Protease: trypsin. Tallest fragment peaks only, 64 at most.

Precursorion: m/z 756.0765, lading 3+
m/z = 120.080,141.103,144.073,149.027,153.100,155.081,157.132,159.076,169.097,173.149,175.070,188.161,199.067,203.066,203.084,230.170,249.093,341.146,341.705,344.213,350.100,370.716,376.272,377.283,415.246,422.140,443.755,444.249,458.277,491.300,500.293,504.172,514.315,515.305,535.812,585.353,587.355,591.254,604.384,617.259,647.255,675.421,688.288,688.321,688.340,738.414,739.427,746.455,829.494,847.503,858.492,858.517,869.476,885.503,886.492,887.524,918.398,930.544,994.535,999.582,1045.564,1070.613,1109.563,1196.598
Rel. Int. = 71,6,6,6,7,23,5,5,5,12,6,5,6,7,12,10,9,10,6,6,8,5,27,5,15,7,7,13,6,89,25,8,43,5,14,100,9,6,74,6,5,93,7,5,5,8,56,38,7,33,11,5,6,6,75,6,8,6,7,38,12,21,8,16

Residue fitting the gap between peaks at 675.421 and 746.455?
Spacing 71.034 -> alanine (A), residue mass 71.037.

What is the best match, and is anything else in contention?
(tmt)-NAVAPGFIASDM(ox)TAAIDK(tmt)
How sure: 99%

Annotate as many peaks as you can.
376.272 -> y1, 491.300 -> y2, 604.384 -> y3, 675.421 -> y4, 746.455 -> y5, 847.503 -> y6, 994.535 -> y7, 1109.563 -> y8, 1196.598 -> y9, 344.213 -> b1, 415.246 -> b2, 514.315 -> b3, 585.353 -> b4, 739.427 -> b6, 886.492 -> b7, 999.582 -> b8, 1070.613 -> b9, 587.355 -> y3-NH3, 829.494 -> y6-H2O, 930.544 -> y7-CH4SO, 1045.564 -> y8-CH4SO, 869.476 -> b7-NH3, 858.492 -> a7, 155.081 -> internal PG, 159.076 -> internal AS, 169.097 -> internal AP, 175.070 -> internal SD-CO, 203.066 -> internal SD, 350.100 -> internal SDM(ox), 120.080 -> imm F, 230.170 -> cleaved tag

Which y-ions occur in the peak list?
y1, y2, y3, y4, y5, y6, y7, y8 and y9.

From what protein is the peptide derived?
3-oxoacyl-[acyl-carrier-protein] reductase (HaLaN_12876, A0A699Z1P2, Haematococcus lacustris), residues 249 to 266 (shared; other genes: 1).